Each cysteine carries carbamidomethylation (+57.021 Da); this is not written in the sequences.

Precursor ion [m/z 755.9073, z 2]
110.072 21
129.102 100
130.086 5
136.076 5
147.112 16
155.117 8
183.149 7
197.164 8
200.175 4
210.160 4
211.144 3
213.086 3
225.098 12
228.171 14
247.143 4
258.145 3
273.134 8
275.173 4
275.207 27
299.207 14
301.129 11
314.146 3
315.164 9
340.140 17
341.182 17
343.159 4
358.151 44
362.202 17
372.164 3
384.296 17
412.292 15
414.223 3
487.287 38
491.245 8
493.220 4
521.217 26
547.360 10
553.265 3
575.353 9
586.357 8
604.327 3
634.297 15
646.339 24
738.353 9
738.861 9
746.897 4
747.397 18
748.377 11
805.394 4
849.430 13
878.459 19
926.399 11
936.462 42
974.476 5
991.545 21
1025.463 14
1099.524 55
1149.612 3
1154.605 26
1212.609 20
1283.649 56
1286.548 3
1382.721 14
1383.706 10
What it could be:
1. KVAIYSTGSLESQK [99%]
PTMs: none
Chemical formula: C66H111N17O23
Calculated monoisotopic mass: 1509.8039 Da
Mass error: -2.5 ppm
Matched intensity: 52%
Cleavages seen: 12 of 13
Order not shown by the fragments: G8-S9
Assignments:
ion	m/z
y1	147.11
y2	275.17
y3	362.20
y4	491.25
y5	604.33
y7	748.38
y8	849.43
y9	936.46
y10	1099.52
y11	1212.61
y12	1283.65
y13	1382.72
b2	228.17
b3	299.21
b4	412.29
b5	575.35
b11	1149.61
y1-H2O	129.10
y1-NH3	130.09
y2-NH3	258.15
b2-H2O	210.16
b2-NH3	211.14
a2	200.18
a4	384.30
a5	547.36
parent-H2O(2+)	746.90
parent-NH3(2+)	747.40
imm Y	136.08
Probably mixed in: GYHYIYEVPDKK/2 at m/z 756.38, with y2 275.21, b3 358.15, y4 487.29, b4 521.22, y5 586.36, b5 634.30, y7 878.46, b7 926.40, y8 991.55, y9 1154.61

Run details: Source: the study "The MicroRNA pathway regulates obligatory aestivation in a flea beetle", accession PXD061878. Sample source (organism): Psylliodes chrysocephalus. Sample details: material: whole body, adult females (pool of 4). The peptides result from digestion with trypsin. MS instrument: Q Exactive | fragmentation: HCD.